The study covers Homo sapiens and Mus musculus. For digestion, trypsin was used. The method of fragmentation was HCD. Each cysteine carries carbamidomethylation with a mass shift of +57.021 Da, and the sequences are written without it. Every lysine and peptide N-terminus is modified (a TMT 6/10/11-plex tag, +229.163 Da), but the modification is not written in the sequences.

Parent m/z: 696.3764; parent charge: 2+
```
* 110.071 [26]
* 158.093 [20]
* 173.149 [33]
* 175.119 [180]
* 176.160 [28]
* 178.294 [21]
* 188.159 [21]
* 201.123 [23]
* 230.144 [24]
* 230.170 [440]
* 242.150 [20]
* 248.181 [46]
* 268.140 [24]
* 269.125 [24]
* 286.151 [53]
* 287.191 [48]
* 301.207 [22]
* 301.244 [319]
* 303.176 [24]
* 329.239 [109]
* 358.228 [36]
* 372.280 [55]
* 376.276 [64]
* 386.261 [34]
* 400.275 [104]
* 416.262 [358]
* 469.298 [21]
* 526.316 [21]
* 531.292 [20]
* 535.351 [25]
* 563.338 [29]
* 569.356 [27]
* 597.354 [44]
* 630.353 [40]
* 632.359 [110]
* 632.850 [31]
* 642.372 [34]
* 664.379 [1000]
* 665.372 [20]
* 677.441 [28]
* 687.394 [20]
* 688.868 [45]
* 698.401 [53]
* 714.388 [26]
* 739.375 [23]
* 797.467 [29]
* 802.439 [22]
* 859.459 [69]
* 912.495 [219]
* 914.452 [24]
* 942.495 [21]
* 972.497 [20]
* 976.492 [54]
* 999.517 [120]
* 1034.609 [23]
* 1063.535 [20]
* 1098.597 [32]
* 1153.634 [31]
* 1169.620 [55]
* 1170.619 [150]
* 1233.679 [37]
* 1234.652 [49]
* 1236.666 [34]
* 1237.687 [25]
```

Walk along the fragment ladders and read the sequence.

Given a precursor m/z of 696.3764 and a charge of 2+, the neutral mass equals 1390.738 Da.

y series, read from the C-terminus, starting from water plus a proton (19.018):
y1 175.119: +156.101 = R
y2 303.176: +128.057 = Q
y3 416.262: +113.086 = L/I
y4 531.292: +115.030 = D
y5 630.353: +99.061 = V
y7 802.439: +172.086 = perhaps A + T (order unknown)
y8 859.459: +57.020 = G
y10 1063.535: +204.076 = perhaps F + G, or G + M(+15.99) (order unknown)
From the end of the y ladder to the whole peptide (MH+): 328.21 = V with the terminal +229.16

b ions in order from the N-terminus, measured from a proton (1.007):
b1 329.239: +328.232 = V with the terminal +229.16
b2 386.261: +57.022 = G
b ion 976.492: +590.231 = a stretch that the mass alone does not identify
Subtract the last b ion from the whole peptide (MH+, less water): 397.24 = a stretch that the mass alone does not identify

b 386.261 plus y 859.459 differs from the neutral mass plus two protons by 147.03 = M(+15.99)

Putting the steps together: VGM[Oxidation]G{172.086}VDLQR. This is not a full sequence. Read L as L or I.

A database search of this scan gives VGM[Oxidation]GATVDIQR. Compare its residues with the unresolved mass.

172.086 = AT (calculated 172.085)
The whole peptide comes to 1390.744 Da, against 1390.738 measured.

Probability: 99%
Peak identities:
| m/z | ion |
|---|---|
| 664.379 | prec-CH4SO++ |
| 230.170 | cleaved tag |
| 416.262 | y3 |
| 301.244 | a1 |
| 912.495 | b8-CH4SO |
| 175.119 | y1 |
| 999.517 | y10-CH4SO |
| 329.239 | b1 |
| 859.459 | y8 |
| 976.492 | b8 |
| 286.151 | y2-NH3 |
| 698.401 | b6-CH4SO |
| 597.354 | b5-CH4SO |
| 630.353 | y5 |
| 386.261 | b2 |
| 1153.634 | b10-CH4SO |
| 797.467 | b7-CH4SO |
| 714.388 | y6-NH3 |
| 303.176 | y2 |
| 802.439 | y7 |
| 469.298 | b3-CH4SO |
| 942.495 | y9-CH4SO |
| 526.316 | b4-CH4SO |
| 531.292 | y4 |
| 158.093 | y1-NH3 |
| 1063.535 | y10 |